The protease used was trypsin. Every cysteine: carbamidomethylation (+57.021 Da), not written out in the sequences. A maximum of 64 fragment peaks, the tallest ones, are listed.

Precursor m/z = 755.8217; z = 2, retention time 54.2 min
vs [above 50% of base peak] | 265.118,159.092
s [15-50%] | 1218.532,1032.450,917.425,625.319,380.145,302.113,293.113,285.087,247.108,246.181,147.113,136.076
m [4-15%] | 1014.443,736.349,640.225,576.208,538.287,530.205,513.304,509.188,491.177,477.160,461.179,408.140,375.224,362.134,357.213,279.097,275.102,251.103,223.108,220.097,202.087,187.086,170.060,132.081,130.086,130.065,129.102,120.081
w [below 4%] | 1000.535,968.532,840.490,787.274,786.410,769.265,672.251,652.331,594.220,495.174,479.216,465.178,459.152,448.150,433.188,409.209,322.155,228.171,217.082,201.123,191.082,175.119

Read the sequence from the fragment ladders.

The uncharged mass of the precursor at m/z 755.8217 (2+) is 1509.629 Da.

Starting from water plus a proton (19.018), the y series reads from the C-terminus:
y1 147.113: +128.095 = K
y2 246.181: +99.068 = V
y3 375.224: +129.043 = E
y4 538.287: +163.063 = Y
y5 625.319: +87.032 = S
y7 917.425: +292.106 = tentatively E + Y, order unknown
y8 1032.450: +115.025 = D
y9 1218.532: +186.082 = W
Subtract the last y ion from the whole peptide (MH+): 292.10 = tentatively E + Y, order unknown

b series, reading in from the N-terminus, initial value a proton (1.007):
b2 293.113: +292.106 = tentatively E + Y, order unknown
b4 594.220: +301.107 = tentatively D + W, order unknown

Partial sequence: [292.106 Da]WD[292.106 Da]SYEVK.

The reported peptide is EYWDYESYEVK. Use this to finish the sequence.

292.106 = EY (calculated 292.106)
292.106 = YE (calculated 292.106)
The whole peptide comes to 1509.630 Da, against 1509.629 measured.

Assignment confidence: 99%
Fragment matches:
m/z 147.113: y1
m/z 246.181: y2
m/z 375.224: y3
m/z 538.287: y4
m/z 625.319: y5
m/z 917.425: y7
m/z 1032.450: y8
m/z 1218.532: y9
m/z 293.113: b2
m/z 594.220: b4
m/z 129.102: y1-H2O
m/z 130.086: y1-NH3
m/z 228.171: y2-H2O
m/z 357.213: y3-H2O
m/z 736.349: y6-H2O
m/z 1014.443: y8-H2O
m/z 275.102: b2-H2O
m/z 461.179: b3-H2O
m/z 576.208: b4-H2O
m/z 265.118: a2
m/z 217.082: int. ES
m/z 223.108: int. SY-CO
m/z 251.103: int. SY
m/z 279.097: int. DY
m/z 302.113: int. WD
m/z 362.134: int. YES-H2O
m/z 380.145: int. YES
m/z 408.140: int. DYE
m/z 465.178: int. YWD
m/z 479.216: int. SYEV
m/z 495.174: int. DYES
m/z 509.188: int. ESYE
m/z 136.076: imm(Y)
m/z 159.092: imm(W)